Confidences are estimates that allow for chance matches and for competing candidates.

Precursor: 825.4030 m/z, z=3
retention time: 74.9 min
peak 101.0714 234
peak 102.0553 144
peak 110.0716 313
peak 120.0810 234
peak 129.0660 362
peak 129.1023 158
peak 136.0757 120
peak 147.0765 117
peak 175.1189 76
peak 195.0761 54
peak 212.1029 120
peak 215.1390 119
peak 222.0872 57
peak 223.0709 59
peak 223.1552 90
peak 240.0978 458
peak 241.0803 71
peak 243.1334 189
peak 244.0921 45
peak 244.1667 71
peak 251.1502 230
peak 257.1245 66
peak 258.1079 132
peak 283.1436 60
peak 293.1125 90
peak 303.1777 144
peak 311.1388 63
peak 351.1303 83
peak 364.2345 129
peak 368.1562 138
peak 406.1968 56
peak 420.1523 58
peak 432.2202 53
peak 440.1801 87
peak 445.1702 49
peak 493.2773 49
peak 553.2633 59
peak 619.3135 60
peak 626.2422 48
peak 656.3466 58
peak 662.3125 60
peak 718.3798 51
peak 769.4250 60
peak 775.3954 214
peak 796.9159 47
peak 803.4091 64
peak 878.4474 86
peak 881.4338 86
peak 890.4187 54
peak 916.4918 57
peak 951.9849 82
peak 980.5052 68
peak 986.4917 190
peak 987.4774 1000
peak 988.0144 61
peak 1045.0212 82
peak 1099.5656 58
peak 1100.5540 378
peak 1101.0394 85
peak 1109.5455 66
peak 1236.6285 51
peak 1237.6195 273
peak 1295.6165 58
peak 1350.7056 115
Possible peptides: {"EQQN(+0.98)AFYEILHLPN(+0.98)LTEEQR": 0.95}
Elemental formula: C109H164N28O38
Calculated monoisotopic mass: 2473.1761 Da
Precursor mass error: +4.5 ppm
Matched intensity: 72%
Protein: Immunoglobulin G-binding protein A (spa, P38507)
Observed mass: 2473.187 Da
Stretches of unproven order: E1-Q2, N4-A5, E8-I9, T16-E17
Assigned peaks: y8 at 987.4774, b2-H2O at 240.0978, y9 at 1100.5540, imm H at 110.0716, y10 at 1237.6195, imm Q at 101.0714, imm F at 120.0810, int. LH at 251.1502, y6 at 775.3954, int. EI at 243.1334, a1 at 102.0553, y2 at 303.1777, b3-H2O at 368.1562, b2 at 258.1079, int. ILH at 364.2345, imm Y at 136.0757, int. LT at 215.1390, y11 at 1350.7056, int. YE at 293.1125, int. LH-CO at 223.1552, int. FYE at 440.1801, y14++ at 878.4474, y15++ at 951.9849, y17++ at 1045.0212, y1 at 175.1189, b2-NH3 at 241.0803, int. QQ at 257.1245, int. FY at 311.1388, y10++ at 619.3135, y5 at 662.3125, int. FY-CO at 283.1436, int. FYEI at 553.2633, int. YEI at 406.1968, y7 at 890.4187, y3 at 432.2202, int. EILH at 493.2773, y13++ at 796.9159, int. QN(+0.98) at 244.0921

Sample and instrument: The analysed material came from Drosophila melanogaster. enzyme=trypsin. Spectra from Q Exactive HF, fragmentation method HCD.